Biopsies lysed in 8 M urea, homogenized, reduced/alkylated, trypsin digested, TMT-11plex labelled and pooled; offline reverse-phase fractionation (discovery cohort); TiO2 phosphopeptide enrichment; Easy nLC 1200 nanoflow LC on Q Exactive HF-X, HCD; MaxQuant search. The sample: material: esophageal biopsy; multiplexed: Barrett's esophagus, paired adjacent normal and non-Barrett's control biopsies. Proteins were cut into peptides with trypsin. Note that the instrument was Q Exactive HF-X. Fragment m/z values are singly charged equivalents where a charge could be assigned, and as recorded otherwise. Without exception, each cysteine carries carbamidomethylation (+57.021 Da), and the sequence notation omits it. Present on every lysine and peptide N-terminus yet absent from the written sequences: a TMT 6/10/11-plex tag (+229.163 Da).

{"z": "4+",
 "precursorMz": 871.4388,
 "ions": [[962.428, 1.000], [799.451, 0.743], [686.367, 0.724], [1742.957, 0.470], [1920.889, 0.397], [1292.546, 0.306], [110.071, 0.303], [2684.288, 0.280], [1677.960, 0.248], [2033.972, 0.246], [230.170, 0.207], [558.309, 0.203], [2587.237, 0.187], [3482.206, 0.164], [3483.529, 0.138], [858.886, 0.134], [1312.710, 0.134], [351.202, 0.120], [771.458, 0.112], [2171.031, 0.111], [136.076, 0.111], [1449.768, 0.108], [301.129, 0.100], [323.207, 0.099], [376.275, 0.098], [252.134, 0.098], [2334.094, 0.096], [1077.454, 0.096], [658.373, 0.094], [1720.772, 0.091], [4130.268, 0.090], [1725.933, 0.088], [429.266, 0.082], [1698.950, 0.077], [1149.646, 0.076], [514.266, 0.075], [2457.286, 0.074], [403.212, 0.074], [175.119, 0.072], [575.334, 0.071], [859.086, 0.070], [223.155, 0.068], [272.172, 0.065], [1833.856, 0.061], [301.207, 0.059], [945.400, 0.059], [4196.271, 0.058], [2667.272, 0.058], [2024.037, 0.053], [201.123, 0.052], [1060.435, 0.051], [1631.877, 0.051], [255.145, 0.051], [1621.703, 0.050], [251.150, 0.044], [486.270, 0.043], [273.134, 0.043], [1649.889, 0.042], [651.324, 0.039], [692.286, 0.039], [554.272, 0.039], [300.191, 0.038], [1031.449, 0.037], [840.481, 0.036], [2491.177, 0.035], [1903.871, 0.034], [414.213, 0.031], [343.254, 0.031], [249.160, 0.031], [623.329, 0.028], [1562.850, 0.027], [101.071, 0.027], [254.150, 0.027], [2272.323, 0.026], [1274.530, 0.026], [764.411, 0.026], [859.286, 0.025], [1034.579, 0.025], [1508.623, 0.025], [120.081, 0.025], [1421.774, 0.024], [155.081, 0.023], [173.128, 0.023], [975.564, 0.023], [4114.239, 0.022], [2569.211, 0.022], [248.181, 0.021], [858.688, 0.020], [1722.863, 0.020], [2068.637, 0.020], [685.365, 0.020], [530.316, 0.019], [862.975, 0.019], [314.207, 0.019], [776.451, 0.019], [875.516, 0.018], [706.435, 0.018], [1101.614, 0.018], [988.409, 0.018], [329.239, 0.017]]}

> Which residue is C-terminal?
R, arginine.

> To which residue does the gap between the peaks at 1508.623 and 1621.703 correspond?
For a gap of 113.080, the match is leucine or isoleucine (L/I), with residue mass 113.084.

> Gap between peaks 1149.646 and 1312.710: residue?
Gap 163.064: tyrosine (Y), residue mass 163.063.

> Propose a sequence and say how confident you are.
1. AQEQIPPGVYHISLVLTDSQN(deam)NRCEMPR | 0.99

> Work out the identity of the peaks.
m/z 101.071: Imm-Q
m/z 110.071: Imm-H
m/z 136.076: Imm-Y
m/z 155.081: int PG
m/z 173.128: int IS-28
m/z 175.119: y1
m/z 201.123: int IS
m/z 223.155: int HI-28
m/z 230.170: whole tag
m/z 251.150: int HI
m/z 252.134: int PPG
m/z 254.150: int PGV
m/z 255.145: y2-17
m/z 272.172: y2
m/z 273.134: int YH-28
m/z 300.191: int SLV
m/z 301.129: int YH
m/z 301.207: b1
m/z 314.207: int ISL
m/z 351.202: int PPGV
m/z 403.212: y3
m/z 414.213: int YHI
m/z 429.266: b2
m/z 514.266: int PPGVY
m/z 530.316: a3
m/z 554.272: int PGVYH
m/z 558.309: b3
m/z 651.324: int PPGVYH
m/z 658.373: a4
m/z 686.367: b4
m/z 692.286: y5
m/z 771.458: a5
m/z 799.451: b5
m/z 945.400: y7-17
m/z 962.428: y7
m/z 1060.435: y8-17
m/z 1077.454: y8
m/z 1149.646: b9
m/z 1274.530: y10-18
m/z 1292.546: y10
m/z 1312.710: b10
m/z 1421.774: a11
m/z 1449.768: b11
m/z 1508.623: y12
m/z 1562.850: b12
m/z 1621.703: y13
m/z 1631.877: b13-18
m/z 1649.889: b13
m/z 1720.772: y14
m/z 1833.856: y15
m/z 1903.871: y16-17
m/z 1920.889: y16
m/z 2033.972: y17
m/z 2171.031: y18
m/z 2334.094: y19
m/z 2569.211: y22-18
m/z 2587.237: y22
m/z 2667.272: y23-17
m/z 2684.288: y23